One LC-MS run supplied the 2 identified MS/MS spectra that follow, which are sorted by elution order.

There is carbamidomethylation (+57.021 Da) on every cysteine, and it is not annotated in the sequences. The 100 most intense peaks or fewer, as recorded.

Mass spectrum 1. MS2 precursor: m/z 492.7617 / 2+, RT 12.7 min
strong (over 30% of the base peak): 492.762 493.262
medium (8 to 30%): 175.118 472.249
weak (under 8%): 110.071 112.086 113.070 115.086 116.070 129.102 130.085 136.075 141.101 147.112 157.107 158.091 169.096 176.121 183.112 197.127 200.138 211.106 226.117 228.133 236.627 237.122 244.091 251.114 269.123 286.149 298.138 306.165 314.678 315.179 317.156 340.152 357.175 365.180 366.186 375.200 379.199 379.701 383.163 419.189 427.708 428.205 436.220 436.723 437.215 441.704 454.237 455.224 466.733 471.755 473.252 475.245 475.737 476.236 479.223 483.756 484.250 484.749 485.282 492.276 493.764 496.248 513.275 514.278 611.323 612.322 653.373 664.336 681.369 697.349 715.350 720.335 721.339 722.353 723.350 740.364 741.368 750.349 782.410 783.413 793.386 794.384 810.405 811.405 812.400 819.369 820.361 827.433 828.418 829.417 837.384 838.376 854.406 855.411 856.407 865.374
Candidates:
- LNERPAER (confidence 99%)
Theoretical neutral mass: 983.5148 Da; Precursor mass error: -6.1 ppm; Protein's organism: Homo sapiens; Residues the ladder does not order: none
Annotation:
492.762	parent^2
493.262	parent^2 M+1
175.118	y1
472.249	y4
854.406	y7-NH3
493.764	parent^2 M+2
810.405	b7
314.678	y5^2
740.364	y6-NH3
811.405	b7 M+1
484.250	parent-NH3^2
782.410	a7
855.411	y7-NH3 M+1
513.275	b4
228.133	b2
611.323	y5-NH3
112.086	Imm-R-NH3
473.252	y4 M+1
436.220	y7^2
379.199	y6^2
484.749	parent-NH3^2 M+1
427.708	y7-NH3^2
496.248	b4-NH3
783.413	a7 M+1
158.091	y1-NH3
483.756	parent-H2O^2
741.368	y6-NH3 M+1
315.179	y5^2 M+1
455.224	y4-NH3
211.106	b2-NH3
454.237	y4-H2O
200.138	a2
681.369	b6
244.091	NE internal
176.121	y1 M+1
236.627	y4^2
514.278	b4 M+1
485.282	a4
428.205	y7-NH3^2 M+1
653.373	a6
306.165	y5-NH3^2
375.200	y3
357.175	b3
157.107	y1-H2O
612.322	y5-NH3 M+1
436.723	y7^2 M+1
379.701	y6^2 M+1
298.138	PAE internal
340.152	b3-NH3
794.384	b7-NH3 M+1
793.386	b7-NH3
664.336	b6-NH3
286.149	y2-H2O
141.101	PA-CO internal
169.096	PA internal

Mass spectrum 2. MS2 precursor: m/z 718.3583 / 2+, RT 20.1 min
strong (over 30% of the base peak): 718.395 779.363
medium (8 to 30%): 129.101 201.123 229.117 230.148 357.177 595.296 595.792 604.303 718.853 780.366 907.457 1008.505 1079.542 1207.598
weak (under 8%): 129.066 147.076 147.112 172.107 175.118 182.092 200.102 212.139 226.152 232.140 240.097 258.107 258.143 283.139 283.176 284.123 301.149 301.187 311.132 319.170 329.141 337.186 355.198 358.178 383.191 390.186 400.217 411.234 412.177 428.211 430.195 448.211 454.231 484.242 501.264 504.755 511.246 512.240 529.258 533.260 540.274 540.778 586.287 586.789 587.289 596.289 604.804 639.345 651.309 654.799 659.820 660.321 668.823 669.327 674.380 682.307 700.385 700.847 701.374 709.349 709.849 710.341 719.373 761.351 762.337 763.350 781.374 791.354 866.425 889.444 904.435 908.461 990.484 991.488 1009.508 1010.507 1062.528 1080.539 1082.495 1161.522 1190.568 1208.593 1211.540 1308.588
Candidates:
- VEQATKPSFESGR (confidence 99%)
Theoretical neutral mass: 1434.7103 Da; Precursor mass error: -5.7 ppm; Protein's organism: Homo sapiens; Residues the ladder does not order: S8-F9
Annotation:
779.363	y7
1008.505	y9
780.366	y7 M+1
907.457	y8
1079.542	y10
357.177	b3
595.792	y11-NH3^2
595.296	y11-H2O^2
229.117	b2
201.123	a2
604.303	y11^2
1207.598	y11
230.148	TK internal
1009.508	y9 M+1
668.823	y12^2
1080.539	y10 M+1
319.170	y3
428.211	b4
908.461	y8 M+1
175.118	y1
200.102	QA internal
709.849	parent-NH3^2
258.107	EQ internal
709.349	parent-H2O^2
240.097	EQ-H2O internal
596.289	y11-NH3^2 M+1
659.820	y12-H2O^2
540.274	y10^2
529.258	b5
682.307	y6
1190.568	y11-NH3
762.337	y7-NH3
669.327	y12^2 M+1
511.246	b5-H2O
283.139	QAT-H2O internal
1208.593	y11 M+1
454.231	y8^2
311.132	EQA-H2O internal
761.351	y7-H2O
660.321	y12-H2O^2 M+1
448.211	y4
604.804	y11^2 M+1
329.141	EQA internal
172.107	QA-CO internal
301.149	QAT internal
781.374	y7 M+2
358.178	b3 M+1
212.139	TK-H2O internal
639.345	b6-H2O
283.176	ATK-H2O internal
400.217	a4
390.186	y7^2
889.444	y8-H2O
232.140	y2
504.755	y9^2
501.264	a5
301.187	ATK internal
540.778	y10^2 M+1
226.152	KP internal
1010.507	y9 M+2

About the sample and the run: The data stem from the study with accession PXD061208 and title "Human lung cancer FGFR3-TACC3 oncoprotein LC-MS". The biological source of the sample is Homo sapiens. The study looks for interaction partners that may mediate oncogenesis driven by the FGFR3-TACC3 fusion in lung cancer. FLAG immunoprecipitates from A549 cells expressing FGFR3 or one of two FGFR3-TACC3 fusion variants (FTS, FTL) were analysed by label-free quantitative proteomics. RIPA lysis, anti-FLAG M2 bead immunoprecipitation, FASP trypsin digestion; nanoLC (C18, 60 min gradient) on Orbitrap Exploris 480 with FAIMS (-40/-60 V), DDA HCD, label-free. Sample conditions: strain: A549; material: cell lysate immunoprecipitate; extract: anti-FLAG immunoprecipitation. Proteins were cut into peptides with trypsin. Instrument: Orbitrap Exploris 480, HCD.